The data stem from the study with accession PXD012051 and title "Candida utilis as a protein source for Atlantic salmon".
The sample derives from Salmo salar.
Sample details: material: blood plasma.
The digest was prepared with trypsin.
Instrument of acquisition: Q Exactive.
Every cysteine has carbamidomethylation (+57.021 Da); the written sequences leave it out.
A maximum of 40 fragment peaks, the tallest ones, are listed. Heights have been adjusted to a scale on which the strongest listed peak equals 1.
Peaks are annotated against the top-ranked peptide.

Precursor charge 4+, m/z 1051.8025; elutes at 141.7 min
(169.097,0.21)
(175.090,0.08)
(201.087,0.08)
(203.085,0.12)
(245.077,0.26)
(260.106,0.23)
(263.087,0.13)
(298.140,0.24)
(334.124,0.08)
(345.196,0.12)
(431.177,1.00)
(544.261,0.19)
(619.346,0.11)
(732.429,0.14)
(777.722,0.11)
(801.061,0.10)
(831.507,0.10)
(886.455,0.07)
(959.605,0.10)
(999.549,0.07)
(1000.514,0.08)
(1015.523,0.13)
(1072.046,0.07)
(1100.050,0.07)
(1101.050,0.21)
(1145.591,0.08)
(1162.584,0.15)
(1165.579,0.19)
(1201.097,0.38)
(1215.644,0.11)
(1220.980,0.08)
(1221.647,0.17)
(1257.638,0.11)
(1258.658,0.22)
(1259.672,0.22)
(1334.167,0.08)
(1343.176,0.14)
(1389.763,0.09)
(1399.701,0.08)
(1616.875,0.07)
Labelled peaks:
- y2, 263.087
- y3, 334.124
- y4, 431.177
- y5, 544.261
- y8, 886.455
- y9, 999.549
- y12, 1389.763
- b2, 203.085
- b3, 260.106
- b11, 1162.584
- b20^2, 1101.050
- b21^2, 1165.579
- b22^2, 1201.097
- b22^3, 801.061
- b23^2, 1257.638
- b33^3, 1220.980
- b34^3, 1258.658
- y2-18, 245.077
- b25-17^2, 1343.176
- b26-17^2, 1399.701
- a2, 175.090
- internal PA, 169.097
- internal EA, 201.087
- internal PAE, 298.140
Interpretation: MAGLGLYGHYVRPHVGTYLDEAITSIKVYLDKVLPAED 90%
Modified residues: none
Explained intensity: 72%
Precursor neutral mass: 4203.181 Da
Residues the ladder does not order: M1-A2, L4-V11, R12-D20, T24-I26, K27-Y29, D31-V33, E37-D38